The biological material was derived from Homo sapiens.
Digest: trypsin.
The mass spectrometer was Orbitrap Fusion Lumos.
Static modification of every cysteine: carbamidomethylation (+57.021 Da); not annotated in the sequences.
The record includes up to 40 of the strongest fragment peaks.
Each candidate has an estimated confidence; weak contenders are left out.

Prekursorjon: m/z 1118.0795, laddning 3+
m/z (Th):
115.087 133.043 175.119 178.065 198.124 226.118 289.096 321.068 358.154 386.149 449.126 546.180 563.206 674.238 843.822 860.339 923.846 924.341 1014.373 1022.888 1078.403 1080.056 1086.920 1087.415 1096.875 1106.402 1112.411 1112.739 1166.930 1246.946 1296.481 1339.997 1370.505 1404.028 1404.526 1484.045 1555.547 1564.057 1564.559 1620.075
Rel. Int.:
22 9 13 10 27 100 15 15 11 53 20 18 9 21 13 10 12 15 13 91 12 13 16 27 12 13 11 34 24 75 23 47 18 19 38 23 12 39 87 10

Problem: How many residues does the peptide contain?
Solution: Residue count: 25.

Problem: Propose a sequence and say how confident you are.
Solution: PQCCQSVCCQPTCCRPQCCQTTCCR
Certainty: 99%
Could also be: -

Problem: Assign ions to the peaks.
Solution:
* 133.043 = imm C(cam)
* 175.119 = y1
* 198.124 = a2
* 226.118 = b2
* 289.096 = QC internal
* 321.068 = CC internal
* 358.154 = a3
* 386.149 = b3
* 449.126 = QCC internal
* 546.180 = b4
* 674.238 = b5
* 843.822 = y12++
* 860.339 = b7
* 923.846 = y13++
* 924.341 = y13++ M+1
* 1014.373 = y15-NH3++
* 1022.888 = y15++
* 1078.403 = y16-NH3++
* 1086.920 = y16++
* 1087.415 = y16++ M+1
* 1112.411 = parent-NH3+++
* 1112.739 = parent-NH3+++ M+1
* 1166.930 = y17++
* 1246.946 = y18++
* 1296.481 = y19++
* 1339.997 = y20++
* 1370.505 = y10
* 1404.028 = y21++
* 1404.526 = y21++ M+1
* 1484.045 = y22++
* 1555.547 = y23-NH3++
* 1564.057 = y23++
* 1564.559 = y23++ M+1

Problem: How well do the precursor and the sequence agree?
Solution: The theoretical m/z is 1118.0786, which gives an error of +0.8 ppm.

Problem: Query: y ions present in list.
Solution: y1, y10, y12, y13, y15, y16, y17, y18, y19, y20, y21, y22 and y23.

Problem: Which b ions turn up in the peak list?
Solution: b2, b3, b4, b5 and b7.

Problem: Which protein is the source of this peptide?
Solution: Keratin-associated protein 4-4 (KRTAP4-4, Q9BYR3), residues 73 to 97.